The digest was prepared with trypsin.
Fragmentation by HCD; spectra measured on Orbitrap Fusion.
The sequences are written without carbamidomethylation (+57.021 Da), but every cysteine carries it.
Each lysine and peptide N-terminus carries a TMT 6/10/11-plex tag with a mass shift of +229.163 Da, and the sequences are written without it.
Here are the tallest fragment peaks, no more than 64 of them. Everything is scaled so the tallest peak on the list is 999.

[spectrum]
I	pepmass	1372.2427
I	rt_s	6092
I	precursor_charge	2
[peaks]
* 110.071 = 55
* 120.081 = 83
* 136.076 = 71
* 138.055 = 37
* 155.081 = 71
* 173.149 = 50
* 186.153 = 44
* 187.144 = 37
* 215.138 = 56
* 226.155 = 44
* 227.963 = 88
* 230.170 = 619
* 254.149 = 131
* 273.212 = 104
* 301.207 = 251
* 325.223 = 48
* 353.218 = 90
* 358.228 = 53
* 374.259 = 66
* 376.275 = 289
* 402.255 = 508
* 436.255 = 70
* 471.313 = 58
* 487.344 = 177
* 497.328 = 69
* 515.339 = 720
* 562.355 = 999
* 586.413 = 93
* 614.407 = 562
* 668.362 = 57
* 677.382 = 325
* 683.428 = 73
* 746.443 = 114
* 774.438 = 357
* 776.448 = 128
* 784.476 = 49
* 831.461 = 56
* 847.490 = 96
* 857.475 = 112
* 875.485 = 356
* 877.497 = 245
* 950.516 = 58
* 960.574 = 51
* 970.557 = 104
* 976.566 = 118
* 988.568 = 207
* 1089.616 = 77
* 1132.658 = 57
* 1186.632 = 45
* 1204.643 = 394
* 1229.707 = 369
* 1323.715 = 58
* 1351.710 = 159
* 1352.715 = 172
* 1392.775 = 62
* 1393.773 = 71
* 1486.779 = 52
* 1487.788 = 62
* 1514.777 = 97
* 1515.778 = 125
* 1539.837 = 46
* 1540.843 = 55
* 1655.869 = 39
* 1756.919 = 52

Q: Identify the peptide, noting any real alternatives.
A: {"ATLVCTITDFYPGVVTVDWK": "near certain, 99%"}

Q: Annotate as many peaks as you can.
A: 376.275 [y1]; 562.355 [y2]; 677.382 [y3]; 776.448 [y4]; 877.497 [y5]; 976.566 [y6]; 1132.658 [y8]; 1229.707 [y9]; 1392.775 [y10]; 1539.837 [y11]; 301.207 [b1]; 402.255 [b2]; 515.339 [b3]; 614.407 [b4]; 774.438 [b5]; 875.485 [b6]; 988.568 [b7]; 1089.616 [b8]; 1204.643 [b9]; 1351.710 [b10]; 1514.777 [b11]; 497.328 [b3-H2O]; 857.475 [b6-H2O]; 970.557 [b7-H2O]; 1186.632 [b9-H2O]; 273.212 [a1]; 374.259 [a2]; 487.344 [a3]; 586.413 [a4]; 746.443 [a5]; 847.490 [a6]; 960.574 [a7]; 1323.715 [a10]; 1486.779 [a11]; 155.081 [internal-PG]; 187.144 [internal-TL-CO]; 215.138 [internal-TL]; 254.149 [internal-PGV]; 353.218 [internal-PGVV]; 120.081 [imm(F)]; 136.076 [imm(Y)]; 230.170 [tag ion]; 1352.715 [b10+i]; 1393.773 [y10+i]; 1487.788 [a11+i]; 1515.778 [b11+i]; 1540.843 [y11+i]

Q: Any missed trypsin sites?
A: No missed cleavages.

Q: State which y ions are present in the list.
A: y1, y2, y3, y4, y5, y6, y8, y9, y10 and y11.

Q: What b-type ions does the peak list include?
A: b1, b2, b3, b4, b5, b6, b7, b8, b9, b10 and b11.